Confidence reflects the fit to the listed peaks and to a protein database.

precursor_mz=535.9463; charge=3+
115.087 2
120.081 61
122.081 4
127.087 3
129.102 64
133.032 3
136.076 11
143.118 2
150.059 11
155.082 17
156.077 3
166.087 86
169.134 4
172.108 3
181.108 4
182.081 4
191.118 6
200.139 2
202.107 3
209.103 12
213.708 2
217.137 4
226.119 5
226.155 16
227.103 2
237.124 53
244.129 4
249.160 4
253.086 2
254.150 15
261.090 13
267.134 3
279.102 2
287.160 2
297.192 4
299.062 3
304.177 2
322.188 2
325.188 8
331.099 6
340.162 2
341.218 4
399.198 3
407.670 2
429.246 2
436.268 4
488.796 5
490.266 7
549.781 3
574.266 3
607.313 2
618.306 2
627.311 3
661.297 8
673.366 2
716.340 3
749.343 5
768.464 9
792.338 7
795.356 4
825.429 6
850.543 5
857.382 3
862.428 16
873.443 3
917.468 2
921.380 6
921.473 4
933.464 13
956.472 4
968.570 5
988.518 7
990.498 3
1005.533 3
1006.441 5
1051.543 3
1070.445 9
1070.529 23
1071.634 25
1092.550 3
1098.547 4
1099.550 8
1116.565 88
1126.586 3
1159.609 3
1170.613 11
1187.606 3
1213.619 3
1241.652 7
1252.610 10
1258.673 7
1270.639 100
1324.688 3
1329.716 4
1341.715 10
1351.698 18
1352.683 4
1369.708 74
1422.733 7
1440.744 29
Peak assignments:
mz,ion
120.081,immonium F
127.087,internal-PG-CO
155.082,internal-PG
166.087,y_1
226.119,b_2-H2O
227.103,b_2-NH3
237.124,y_2
244.129,b_2
254.150,internal-PGV
325.188,internal-PGVA
429.246,b_4
490.266,y_5
549.781,b_11-H2O 2+
607.313,b_12 2+
627.311,b_13-NH3 2+
917.468,b_9
1098.547,b_11-H2O
1116.565,b_11
1213.619,b_12
1270.639,b_13
1341.715,a_14
1351.698,b_14-H2O
1352.683,b_14-NH3
1369.708,b_14
1422.733,b_15-H2O
1440.744,b_15
Suggested sequence: KDGKKDSSAAQPGVAF
How sure: 0.99
Chemical formula: C69H112N20O24
Calculated mass: 1604.8158 Da
Precursor mass error: +0.8 ppm
Explained intensity: 56%
Cleavages seen: 8 of 15
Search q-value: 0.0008
Organism: Homo sapiens
Measured neutral mass: 1604.817 Da
Order not fixed by the main ion series: K1-D2, G3-K4, K5-A9, A10-Q11

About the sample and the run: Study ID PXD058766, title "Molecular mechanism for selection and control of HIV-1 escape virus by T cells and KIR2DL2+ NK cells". Organisms in this study: Homo sapiens and Human immunodeficiency virus 1. The study examines how HLA-C*12:02-restricted CD8+ T cells select an HIV-1 Pol escape mutant (PolV472A) and how KIR2DL2+ NK cells recognise cells infected with it. HLA class I immunopeptidomes were profiled from CD4.221-C*12:02 cells infected with wild-type NL4-3 or the PolV472A mutant virus, each sample split into odd and even HPLC fraction pools. Sample conditions: strain: CD4.221-C*12:02; material: B lymphoblastoid cells; treatment: HIV-1 NL4-3 PolV472A infection; genotype: virus Pol V472A mutant; time: 3 days post infection; extract: HLA class I peptides (W6/32 immunoprecipitation); fraction: odd fraction pool. The peptides were analyzed without enzymatic digestion. Instrument of acquisition: Q Exactive HF.